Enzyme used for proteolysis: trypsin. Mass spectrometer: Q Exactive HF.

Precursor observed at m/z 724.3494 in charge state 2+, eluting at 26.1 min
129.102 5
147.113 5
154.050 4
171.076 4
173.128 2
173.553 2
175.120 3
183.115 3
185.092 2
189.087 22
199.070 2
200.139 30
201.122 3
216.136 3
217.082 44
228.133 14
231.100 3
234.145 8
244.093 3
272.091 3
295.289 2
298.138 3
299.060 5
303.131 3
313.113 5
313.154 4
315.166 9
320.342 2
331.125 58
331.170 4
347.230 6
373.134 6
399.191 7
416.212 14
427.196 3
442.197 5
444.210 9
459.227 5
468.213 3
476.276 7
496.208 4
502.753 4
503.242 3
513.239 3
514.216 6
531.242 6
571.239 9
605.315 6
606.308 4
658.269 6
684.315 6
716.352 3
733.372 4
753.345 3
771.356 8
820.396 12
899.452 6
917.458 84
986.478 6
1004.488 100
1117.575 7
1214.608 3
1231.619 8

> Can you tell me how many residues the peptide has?
13 amino acid residues.

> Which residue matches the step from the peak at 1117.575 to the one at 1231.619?
The interval measures 114.044 and matches asparagine (N), residue mass 114.043.

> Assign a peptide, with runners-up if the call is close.
1) SENISPSQEELSK (confidence 99%)

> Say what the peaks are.
y1 147.113
y2 234.145
y3 347.230
y4 476.276
y5 605.315
y6 733.372
y8 917.458
y9 1004.488
y9++ 502.753
y10 1117.575
y11 1231.619
b2 217.082
b3 331.125
b4 444.210
b5 531.242
y1-H2O 129.102
y2-H2O 216.136
y6-NH3 716.352
y8-H2O 899.452
y9-H2O 986.478
b2-H2O 199.070
b3-H2O 313.113
b5-NH3 514.216
a2 189.087
a3 303.131
a4 416.212
int(IS-CO) 173.128
int(IS-H2O) 183.115
int(SP) 185.092
int(NI-CO) 200.139
int(IS) 201.122
int(NI) 228.133
int(EN) 244.093
int(PSQ) 313.154
int(NIS) 315.166
int(PSQE) 442.197
int(PSQEE) 571.239

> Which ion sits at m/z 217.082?
The peak at m/z 217.082 belongs to b2, i.e. the first 2 residues (SE), charge 1+.

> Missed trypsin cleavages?
Zero missed sites.